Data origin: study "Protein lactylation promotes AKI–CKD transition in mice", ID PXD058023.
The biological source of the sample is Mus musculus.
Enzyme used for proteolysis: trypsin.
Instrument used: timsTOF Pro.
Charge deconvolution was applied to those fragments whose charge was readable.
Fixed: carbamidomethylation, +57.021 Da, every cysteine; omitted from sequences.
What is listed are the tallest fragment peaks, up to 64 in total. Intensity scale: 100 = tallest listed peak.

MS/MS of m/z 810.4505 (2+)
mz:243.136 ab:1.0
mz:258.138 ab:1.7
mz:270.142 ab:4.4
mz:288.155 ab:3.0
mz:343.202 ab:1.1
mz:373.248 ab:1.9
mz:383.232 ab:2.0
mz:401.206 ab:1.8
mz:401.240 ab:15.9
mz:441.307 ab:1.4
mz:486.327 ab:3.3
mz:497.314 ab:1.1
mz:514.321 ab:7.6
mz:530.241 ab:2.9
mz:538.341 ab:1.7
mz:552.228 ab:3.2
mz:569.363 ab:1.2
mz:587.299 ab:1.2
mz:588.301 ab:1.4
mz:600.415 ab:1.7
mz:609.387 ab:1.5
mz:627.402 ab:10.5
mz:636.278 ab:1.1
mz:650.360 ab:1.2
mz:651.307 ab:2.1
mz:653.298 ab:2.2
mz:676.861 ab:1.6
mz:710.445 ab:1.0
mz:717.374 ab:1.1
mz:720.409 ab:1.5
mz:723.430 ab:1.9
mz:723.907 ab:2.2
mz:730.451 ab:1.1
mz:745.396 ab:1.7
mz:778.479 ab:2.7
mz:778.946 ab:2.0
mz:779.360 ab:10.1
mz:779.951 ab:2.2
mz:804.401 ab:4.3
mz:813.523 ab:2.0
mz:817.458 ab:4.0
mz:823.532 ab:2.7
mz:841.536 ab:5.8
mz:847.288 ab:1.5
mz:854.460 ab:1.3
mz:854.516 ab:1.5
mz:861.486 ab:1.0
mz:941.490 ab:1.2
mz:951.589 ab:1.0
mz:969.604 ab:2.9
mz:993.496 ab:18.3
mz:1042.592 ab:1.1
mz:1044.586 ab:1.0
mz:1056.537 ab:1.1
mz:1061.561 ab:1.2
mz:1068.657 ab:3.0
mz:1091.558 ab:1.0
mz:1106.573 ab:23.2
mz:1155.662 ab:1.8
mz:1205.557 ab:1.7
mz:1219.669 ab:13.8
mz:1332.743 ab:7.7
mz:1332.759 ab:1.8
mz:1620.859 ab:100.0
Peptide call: SSLIILK[hydroxyisobutyryl]QVM[Oxidation]EEK, fairly high, 90%
Modified residues: hydroxyisobutyrylation on K7 and oxidation on M10
Theoretical neutral mass: 1618.8852 Da
Error: +0.8 ppm
Explained intensity: 48%
Cleavages seen: 8 of 12
Protein match: Proteasome subunit alpha type-5 (Psma5, Q9Z2U1)
Taxon: Mus musculus
Labelled peaks: b3-H2O 270.142, b3 288.155, b4-H2O 383.232, b4 401.240, internal-ILK[hydroxyisobutyryl] 441.307, a5 486.327, b5 514.321, y4 552.228, internal-ILK[hydroxyisobutyryl]Q 569.363, y5-CH4SO 587.299, b6-H2O 609.387, b6 627.402, y5 651.307, y11²⁺ 723.430, y6 779.360, b7-H2O 823.532, b7 841.536, b8-H2O 951.589, b8 969.604, y7 993.496, b9 1068.657, y8 1106.573, y9-CH4SO 1155.662, y9 1219.669, y10 1332.743